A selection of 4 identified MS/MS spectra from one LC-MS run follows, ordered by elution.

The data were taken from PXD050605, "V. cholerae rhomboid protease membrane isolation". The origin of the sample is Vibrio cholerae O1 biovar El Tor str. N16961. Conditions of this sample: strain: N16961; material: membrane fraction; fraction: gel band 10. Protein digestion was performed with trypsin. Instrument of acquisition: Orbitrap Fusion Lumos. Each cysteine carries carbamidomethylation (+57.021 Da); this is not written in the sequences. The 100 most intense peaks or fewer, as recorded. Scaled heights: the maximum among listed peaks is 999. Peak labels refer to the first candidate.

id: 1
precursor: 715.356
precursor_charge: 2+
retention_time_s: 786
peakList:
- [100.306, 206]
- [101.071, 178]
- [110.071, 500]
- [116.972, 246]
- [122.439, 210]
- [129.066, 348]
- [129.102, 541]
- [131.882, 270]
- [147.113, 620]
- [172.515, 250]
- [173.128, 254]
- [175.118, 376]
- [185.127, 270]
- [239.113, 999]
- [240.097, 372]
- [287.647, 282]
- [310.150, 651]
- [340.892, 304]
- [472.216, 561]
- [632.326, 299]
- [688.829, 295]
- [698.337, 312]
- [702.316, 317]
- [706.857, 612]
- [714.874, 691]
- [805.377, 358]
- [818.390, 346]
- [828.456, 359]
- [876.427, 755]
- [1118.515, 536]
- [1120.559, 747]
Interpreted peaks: y1 +K (147.11), y9 (1120.56), b2 +TH (239.11), b3 +A (310.15), y1-H2O (129.10), precursor-NH3(2+) (706.86), Q immonium (101.07), H immonium (110.07)
Top hit: THAPLQYSQEQK (prob. 90%)
Chemical formula: C62H96N18O21
Bond coverage: 3 of 11

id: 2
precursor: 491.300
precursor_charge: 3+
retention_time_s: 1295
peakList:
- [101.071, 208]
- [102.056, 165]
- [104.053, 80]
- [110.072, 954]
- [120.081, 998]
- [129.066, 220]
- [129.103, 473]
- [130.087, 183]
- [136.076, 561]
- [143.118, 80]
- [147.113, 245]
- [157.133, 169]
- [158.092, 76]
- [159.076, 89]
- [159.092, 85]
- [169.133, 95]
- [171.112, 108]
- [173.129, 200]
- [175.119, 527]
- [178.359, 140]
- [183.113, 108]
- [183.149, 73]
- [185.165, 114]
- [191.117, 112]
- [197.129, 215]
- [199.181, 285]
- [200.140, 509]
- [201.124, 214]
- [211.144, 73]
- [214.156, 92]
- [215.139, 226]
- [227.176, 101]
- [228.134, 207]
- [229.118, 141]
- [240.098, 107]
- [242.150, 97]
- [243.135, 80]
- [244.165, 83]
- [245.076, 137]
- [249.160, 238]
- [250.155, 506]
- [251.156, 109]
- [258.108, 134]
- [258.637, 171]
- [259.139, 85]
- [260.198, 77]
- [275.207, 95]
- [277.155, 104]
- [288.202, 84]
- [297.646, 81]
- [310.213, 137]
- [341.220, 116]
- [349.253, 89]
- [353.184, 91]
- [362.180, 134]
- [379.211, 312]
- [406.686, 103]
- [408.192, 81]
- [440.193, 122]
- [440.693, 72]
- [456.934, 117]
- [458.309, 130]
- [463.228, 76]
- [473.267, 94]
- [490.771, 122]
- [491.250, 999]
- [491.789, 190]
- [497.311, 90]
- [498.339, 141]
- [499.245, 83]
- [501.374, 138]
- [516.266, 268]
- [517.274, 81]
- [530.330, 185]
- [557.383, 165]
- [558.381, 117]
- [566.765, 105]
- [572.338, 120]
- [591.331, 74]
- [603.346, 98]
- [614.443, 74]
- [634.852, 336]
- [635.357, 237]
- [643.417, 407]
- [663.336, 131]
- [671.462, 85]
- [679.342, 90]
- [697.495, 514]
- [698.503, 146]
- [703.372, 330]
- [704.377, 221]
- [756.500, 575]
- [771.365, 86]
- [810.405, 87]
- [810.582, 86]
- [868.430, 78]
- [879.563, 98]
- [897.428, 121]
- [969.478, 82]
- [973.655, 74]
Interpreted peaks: y1 +K (147.11), y2 +K (275.21), y4 +LI (501.37), y6 +PV (697.50), y6(2+) (349.25), y7 +I (810.58), y8 +Y (973.66), b2 +GA (129.07), b3 +E (258.11), b5 +QI (499.25), y1-H2O (129.10), y1-NH3 (130.09), b3-H2O (240.10), a2 (101.07), E immonium (102.06), Y immonium (136.08), y6 isotope (698.50)
Top hit: GAEQIYIPVLIKK (prob. 99%)
Chemical formula: C70H118N16O18
Bond coverage: 8 of 12

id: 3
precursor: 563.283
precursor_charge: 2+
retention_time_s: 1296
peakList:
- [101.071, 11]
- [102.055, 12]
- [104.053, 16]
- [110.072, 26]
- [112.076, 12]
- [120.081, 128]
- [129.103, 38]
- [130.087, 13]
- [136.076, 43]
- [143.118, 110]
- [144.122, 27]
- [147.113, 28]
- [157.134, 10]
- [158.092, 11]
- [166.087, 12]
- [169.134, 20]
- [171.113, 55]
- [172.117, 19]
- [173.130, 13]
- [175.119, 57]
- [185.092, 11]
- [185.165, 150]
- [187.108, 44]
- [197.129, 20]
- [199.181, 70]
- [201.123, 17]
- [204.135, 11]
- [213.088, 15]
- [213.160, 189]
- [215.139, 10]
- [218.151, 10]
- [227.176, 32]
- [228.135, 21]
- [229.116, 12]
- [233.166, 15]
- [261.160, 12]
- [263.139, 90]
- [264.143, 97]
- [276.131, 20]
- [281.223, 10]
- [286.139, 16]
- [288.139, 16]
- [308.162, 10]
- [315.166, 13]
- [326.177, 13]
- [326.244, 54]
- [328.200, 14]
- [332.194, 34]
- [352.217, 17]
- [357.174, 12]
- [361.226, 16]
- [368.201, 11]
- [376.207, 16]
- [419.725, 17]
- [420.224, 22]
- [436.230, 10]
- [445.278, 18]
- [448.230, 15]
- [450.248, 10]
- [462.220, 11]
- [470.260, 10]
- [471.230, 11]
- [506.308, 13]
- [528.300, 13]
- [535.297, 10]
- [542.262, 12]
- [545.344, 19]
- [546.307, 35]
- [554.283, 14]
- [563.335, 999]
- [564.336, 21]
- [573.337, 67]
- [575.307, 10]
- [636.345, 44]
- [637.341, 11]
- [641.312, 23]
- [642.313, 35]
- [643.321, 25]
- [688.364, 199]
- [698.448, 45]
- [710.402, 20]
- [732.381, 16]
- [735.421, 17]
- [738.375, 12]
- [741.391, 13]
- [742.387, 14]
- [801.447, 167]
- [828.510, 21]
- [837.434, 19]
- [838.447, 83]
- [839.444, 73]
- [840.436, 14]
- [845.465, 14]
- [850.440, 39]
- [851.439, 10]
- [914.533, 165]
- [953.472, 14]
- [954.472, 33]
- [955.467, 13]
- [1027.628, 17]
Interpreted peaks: y1 +K (147.11), y4 +DAE (462.22), y5 +L (575.31), y7 +FQ (850.44), b3 +AGF (276.13), y1-H2O (129.10), y1-NH3 (130.09), a2 (101.07), precursor-H2O(2+) (554.28), E immonium (102.06), F immonium (120.08), y7 isotope (851.44)
Top hit: AGFFQLDAEK (prob. 90%)
Chemical formula: C52H76N12O16
Bond coverage: 4 of 9
Likely co-fragmented peptide: VLLIDGALNAK, charge 2, m/z 563.85; its peaks: b2 (213.16), y2 (218.15), b3 (326.24), y3 (332.19), y4 (445.28), y6 (573.34), y7 (688.36), y8 (801.45), y9 (914.53)

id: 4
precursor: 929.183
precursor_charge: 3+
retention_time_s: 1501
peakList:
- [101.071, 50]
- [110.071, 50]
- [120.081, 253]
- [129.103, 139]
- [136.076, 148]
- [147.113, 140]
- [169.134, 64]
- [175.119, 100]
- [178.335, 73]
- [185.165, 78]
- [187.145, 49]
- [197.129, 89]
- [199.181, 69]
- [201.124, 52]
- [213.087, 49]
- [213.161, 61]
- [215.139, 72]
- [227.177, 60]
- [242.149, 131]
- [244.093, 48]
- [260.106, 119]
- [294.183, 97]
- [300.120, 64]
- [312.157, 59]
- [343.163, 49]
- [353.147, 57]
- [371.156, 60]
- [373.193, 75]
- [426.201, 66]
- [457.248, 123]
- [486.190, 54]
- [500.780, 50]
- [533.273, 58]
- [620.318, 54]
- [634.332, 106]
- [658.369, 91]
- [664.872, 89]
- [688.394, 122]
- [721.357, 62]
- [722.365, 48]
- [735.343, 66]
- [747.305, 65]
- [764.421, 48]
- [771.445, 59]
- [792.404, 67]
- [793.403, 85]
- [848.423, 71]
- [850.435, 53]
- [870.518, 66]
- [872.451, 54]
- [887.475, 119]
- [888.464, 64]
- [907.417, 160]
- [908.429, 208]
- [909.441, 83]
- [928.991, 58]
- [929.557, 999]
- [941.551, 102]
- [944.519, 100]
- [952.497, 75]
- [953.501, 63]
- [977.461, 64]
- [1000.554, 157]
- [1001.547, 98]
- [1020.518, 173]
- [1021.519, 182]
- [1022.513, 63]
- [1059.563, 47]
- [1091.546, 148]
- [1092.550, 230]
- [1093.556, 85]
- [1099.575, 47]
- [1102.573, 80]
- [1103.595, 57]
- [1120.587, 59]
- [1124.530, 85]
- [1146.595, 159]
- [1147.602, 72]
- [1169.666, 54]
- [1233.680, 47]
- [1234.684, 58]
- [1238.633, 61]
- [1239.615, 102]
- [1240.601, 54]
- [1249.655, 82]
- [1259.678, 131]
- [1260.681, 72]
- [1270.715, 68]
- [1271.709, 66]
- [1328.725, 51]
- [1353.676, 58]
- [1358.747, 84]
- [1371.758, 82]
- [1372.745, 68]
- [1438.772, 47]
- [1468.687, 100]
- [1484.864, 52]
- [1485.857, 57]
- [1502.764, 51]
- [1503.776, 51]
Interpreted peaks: y1 +K (147.11), y6 (688.39), y9 +EEI (1059.56), y10 +S (1146.60), y11 +I (1259.68), y12 +V (1358.75), b8 (887.48), b9 +I (1000.55), b9(2+) (500.78), b13 (1328.73), b13(2+) (664.87), y1-H2O (129.10), y8-NH3(2+) (457.25), Q immonium (101.07), y10 isotope (1147.60), y11 isotope (1260.68)
Top hit: KAM[Oxidation]LQDIAILTGGVVISEEIGLELEK (prob. 90%)
Chemical formula: C123H213N29O41S
Bond coverage: 9 of 25